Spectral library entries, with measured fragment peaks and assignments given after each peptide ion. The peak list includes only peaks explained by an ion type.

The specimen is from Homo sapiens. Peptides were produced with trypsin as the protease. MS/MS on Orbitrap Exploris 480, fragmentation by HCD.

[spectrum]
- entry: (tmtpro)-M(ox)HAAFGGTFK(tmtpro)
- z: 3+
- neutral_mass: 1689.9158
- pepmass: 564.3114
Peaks
110.0709=38.6 imm H; 120.0804=31.4 imm F
205.0966=2.5 internal-FG; 209.1027=2.2 internal-HA
295.1572=100.0 b2++; 299.6970=2.4 y2++
305.2136=12.0 intact tag; 330.6756=60.2 b3++
366.1940=32.2 b4++; 451.3186=42.9 y1
452.2486=24.7 b1; 468.2389=2.0 b6++
525.3090=10.5 b2-CH4SO; 561.3127=3.3 a2
589.3068=14.8 b2; 596.3457=6.0 b3-CH4SO
598.3867=27.5 y2; 660.3437=5.6 b3
667.3834=7.3 b4-CH4SO; 699.4343=9.3 y3
731.3817=4.2 b4; 756.4553=13.8 y4
795.4658=4.2 y5-H2O; 813.4767=30.5 y5
960.5450=13.0 y6; 1031.5813=7.0 y7
How sure: very high

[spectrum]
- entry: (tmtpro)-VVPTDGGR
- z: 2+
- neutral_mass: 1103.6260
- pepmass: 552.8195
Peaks
112.0867=18.5 imm R-NH3; 157.1081=4.7 y1-H2O
158.0920=18.3 y1-NH3; 175.1186=53.2 y1
215.1133=4.2 y2-NH3; 232.1398=5.1 y2
272.1349=5.1 y3-NH3; 289.1613=100.0 y3
305.2138=36.5 intact tag; 376.2872=6.0 a1
387.1612=4.3 y4-NH3; 404.2821=28.7 b1
503.3496=26.7 b2; 585.2608=11.0 y6-NH3
602.2883=15.0 y6; 701.3577=11.9 y7
816.4784=12.2 b5
How sure: high

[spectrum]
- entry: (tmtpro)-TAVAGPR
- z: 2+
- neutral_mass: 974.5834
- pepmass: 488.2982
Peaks
112.0867=19.4 imm R-NH3; 158.0921=21.7 y1-NH3
175.1186=53.8 y1; 255.1447=100.0 y2-NH3
272.1713=17.1 y2; 305.2141=14.0 intact tag
312.1660=78.2 y3-NH3; 329.1929=20.8 y3
378.2663=5.4 a1; 383.2031=40.3 y4-NH3
400.2301=22.5 y4; 406.2610=21.6 b1
477.2980=56.8 b2; 482.2706=7.7 y5-NH3
499.2967=10.3 y5; 548.3715=17.9 a3
570.3345=22.4 y6; 576.3661=89.7 b3
647.4035=66.9 b4; 704.4248=77.7 b5
How sure: very high